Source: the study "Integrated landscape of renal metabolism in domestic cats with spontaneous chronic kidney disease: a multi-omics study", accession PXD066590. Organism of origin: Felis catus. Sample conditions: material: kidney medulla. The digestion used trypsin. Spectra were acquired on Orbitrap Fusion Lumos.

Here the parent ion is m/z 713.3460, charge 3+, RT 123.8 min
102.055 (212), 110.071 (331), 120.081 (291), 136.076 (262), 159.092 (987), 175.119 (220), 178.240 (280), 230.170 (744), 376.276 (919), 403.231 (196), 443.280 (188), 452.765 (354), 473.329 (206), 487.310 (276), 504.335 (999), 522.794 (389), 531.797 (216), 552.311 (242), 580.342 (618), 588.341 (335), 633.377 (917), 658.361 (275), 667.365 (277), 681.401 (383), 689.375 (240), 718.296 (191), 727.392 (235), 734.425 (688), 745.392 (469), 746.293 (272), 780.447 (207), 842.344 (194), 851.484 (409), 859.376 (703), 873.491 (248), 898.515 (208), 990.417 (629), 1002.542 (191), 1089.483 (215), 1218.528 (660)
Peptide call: NFTDHMLMVEWTEQK[+229.1629] [99%]
Modified residues: a TMT 6/10/11-plex tag on K15
Calculated monoisotopic mass: 2137.0175 Da
Mass error: -0.6 ppm
Backbone bonds with an ion: 9 of 14
From protein: Branched-chain-amino-acid aminotransferase (BCAT2, A0ABI8AA92)
Position in protein: 79-93
Precursor neutral mass: 2137.016 Da
Order not fixed by the main ion series: N1-M6
Labelled peaks:
102.055 212 imm(E)
110.071 331 imm(H)
120.081 291 imm(F)
136.076 262 ?
159.092 987 imm(W)
175.119 220 ?
178.240 280 ?
230.170 744 intact tag
376.276 919 y1
403.231 196 ?
443.280 188 ?
452.765 354 ?
473.329 206 ?
487.310 276 y2-NH3
504.335 999 y2
522.794 389 ?
531.797 216 ?
552.311 242 ?
580.342 618 ?
588.341 335 ?
633.377 917 y3
658.361 275 ?
667.365 277 ?
681.401 383 ?
689.375 240 ?
718.296 191 a6
727.392 235 ?
734.425 688 y4
745.392 469 ?
746.293 272 b6
780.447 207 ?
842.344 194 b7-NH3
851.484 409 ?
859.376 703 b7
873.491 248 ?
898.515 208 ?
990.417 629 b8
1002.542 191 ?
1089.483 215 b9
1218.528 660 b10